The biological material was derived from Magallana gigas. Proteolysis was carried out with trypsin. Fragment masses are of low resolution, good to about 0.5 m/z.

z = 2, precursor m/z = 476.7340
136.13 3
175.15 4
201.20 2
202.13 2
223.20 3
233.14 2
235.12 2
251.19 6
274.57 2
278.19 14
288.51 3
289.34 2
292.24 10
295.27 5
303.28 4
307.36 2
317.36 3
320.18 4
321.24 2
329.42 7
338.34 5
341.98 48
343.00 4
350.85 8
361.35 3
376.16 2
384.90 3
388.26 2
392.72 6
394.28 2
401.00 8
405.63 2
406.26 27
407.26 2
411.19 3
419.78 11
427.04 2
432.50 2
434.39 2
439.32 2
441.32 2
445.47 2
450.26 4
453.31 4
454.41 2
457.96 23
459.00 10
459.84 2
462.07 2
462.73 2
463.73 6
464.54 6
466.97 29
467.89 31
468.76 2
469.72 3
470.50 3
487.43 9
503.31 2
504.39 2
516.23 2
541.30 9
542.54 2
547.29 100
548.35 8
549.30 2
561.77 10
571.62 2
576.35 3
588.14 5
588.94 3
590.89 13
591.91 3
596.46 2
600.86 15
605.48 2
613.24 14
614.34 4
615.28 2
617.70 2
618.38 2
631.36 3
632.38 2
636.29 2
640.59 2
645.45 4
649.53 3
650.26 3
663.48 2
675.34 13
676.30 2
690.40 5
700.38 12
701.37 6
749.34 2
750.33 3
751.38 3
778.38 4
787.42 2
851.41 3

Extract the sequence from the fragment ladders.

The precursor appears at m/z 476.7340 with charge 2+; its neutral mass is 951.453 Da.

y series (read from the C-terminus; start 19.018, water plus a proton):
y1 175.15: +156.13 = R
y2 303.28: +128.13 = K/Q
y3 450.26: +146.98 = F
y4 547.29: +97.03 = P
y5 675.34: +128.05 = K/Q
The gap from the last y ion to the whole peptide (MH+) is 277.12, which corresponds to a mass that would fit N + Y

b series read N-terminus first; origin at a proton (1.007):
b 278.19: +277.18 = a mass that would fit N + Y
b 406.26: +128.07 = K/Q
b 650.26: +244.00 = a mass that would fit D + E, or F + P, or L/I + M, or M(+15.99) + P
b 778.38: +128.12 = K/Q
Remaining mass between the last b ion and MH+ - H2O: 156.07 = R

These singly charged ions give only part of the sequence: [gap 277.18](K/Q)PF(K/Q)R.

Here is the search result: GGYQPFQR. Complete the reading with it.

277.18: GGY, 277.106 by calculation
The whole peptide comes to 951.456 Da, against 951.453 measured.

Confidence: 0.98
Peak assignments: 136.13 is immonium Y; 175.15 is y(1)+; 278.19 is b(3)+; 303.28 is y(2)+; 388.26 is b(4)-H2O+; 406.26 is b(4)+; 407.26 is b(4)+ isotope; 419.78 is y(6)++; 450.26 is y(3)+; 467.89 is prec-H2O++; 547.29 is y(4)+; 548.35 is y(4)+ isotope; 650.26 is b(6)+; 675.34 is y(5)+; 676.30 is y(5)+ isotope; 778.38 is b(7)+